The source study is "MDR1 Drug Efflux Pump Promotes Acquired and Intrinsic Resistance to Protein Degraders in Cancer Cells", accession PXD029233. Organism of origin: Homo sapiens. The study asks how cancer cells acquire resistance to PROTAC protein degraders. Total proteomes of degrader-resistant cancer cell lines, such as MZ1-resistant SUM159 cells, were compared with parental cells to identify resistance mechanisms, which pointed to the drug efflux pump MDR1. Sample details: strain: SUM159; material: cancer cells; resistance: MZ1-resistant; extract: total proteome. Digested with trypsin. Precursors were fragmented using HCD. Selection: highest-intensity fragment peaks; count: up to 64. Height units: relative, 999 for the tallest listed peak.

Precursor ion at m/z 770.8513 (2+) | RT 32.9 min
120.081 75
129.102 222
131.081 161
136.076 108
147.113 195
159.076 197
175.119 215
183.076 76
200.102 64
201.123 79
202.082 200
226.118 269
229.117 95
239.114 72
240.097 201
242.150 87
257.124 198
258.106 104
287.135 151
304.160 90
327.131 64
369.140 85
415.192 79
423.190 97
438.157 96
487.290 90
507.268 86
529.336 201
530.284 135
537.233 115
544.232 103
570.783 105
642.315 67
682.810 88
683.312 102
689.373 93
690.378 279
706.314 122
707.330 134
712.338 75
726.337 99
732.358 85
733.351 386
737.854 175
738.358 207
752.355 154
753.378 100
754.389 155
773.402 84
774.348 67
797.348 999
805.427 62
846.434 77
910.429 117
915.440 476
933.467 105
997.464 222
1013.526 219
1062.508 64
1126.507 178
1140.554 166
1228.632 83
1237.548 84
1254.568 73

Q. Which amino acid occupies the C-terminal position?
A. K, lysine.

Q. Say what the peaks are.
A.
797.348  y6
733.351  y6-CH4SO
997.464  y8
129.102  y1-H2O
159.076  b2
147.113  y1
1126.507  y9
131.081  a2
287.135  b3
910.429  y7
537.233  y4
136.076  immonium Y
933.467  y8-CH4SO
544.232  b5
683.312  y11-H2O 2+ 13C
726.337  b7-H2O
423.190  y3
682.810  y11-H2O 2+
1237.548  y10-NH3
415.192  b4
846.434  y7-CH4SO
1254.568  y10
1062.508  y9-CH4SO

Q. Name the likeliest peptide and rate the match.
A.
* SAQQESLPYNM[Oxidation]EK - secure, 99%

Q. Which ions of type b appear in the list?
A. b2, b3, b4 and b5.

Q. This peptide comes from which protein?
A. Transport and Golgi organization protein 1 homolog (MIA3, Q5JRA6), residues 961 to 973.